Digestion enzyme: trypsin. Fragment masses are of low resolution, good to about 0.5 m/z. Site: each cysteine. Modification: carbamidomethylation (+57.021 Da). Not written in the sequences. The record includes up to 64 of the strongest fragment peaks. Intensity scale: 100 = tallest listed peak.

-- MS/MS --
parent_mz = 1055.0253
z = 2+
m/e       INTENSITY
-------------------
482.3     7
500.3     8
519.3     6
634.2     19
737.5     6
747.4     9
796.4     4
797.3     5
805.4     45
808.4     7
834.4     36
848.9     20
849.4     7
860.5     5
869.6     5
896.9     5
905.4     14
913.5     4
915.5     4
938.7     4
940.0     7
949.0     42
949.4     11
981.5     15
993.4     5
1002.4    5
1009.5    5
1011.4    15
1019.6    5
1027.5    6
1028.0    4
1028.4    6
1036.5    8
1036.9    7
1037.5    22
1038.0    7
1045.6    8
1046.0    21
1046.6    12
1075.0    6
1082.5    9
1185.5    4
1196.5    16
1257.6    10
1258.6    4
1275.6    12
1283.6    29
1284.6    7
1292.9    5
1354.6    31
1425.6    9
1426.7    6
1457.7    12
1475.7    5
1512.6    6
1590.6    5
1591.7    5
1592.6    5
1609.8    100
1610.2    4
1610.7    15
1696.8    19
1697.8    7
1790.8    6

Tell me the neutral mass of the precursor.
It comes to 2108.036 Da, via (m/z − 1.00728) × 2.

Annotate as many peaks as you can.
y5 519.3, y6 634.2, y7 747.4, y8 834.4, y9 981.5, y10 1082.5, y11 1196.5, y12 1283.6, y13 1354.6, y14 1425.6, y15 1512.6, y16 1609.8, y16²⁺ 805.4, y17 1696.8, y17²⁺ 848.9, y18²⁺ 905.4, y19²⁺ 949.0, b5 500.3, b10 913.5, b11 1027.5, b13 1275.6, b15 1475.7, b18 1790.8, b5-H2O 482.3, b8-H2O 737.5, b9-H2O 808.4, b11-H2O 1009.5, b13-H2O 1257.6, b15-H2O 1457.7, p-H2O²⁺ 1046.0, y12 13C 1284.6, y14 13C 1426.7, y17 13C 1697.8

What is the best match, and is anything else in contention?
1. IVSLSPSAASNTFSIDEASGR: 99%

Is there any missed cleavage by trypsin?
Missed cleavages: none.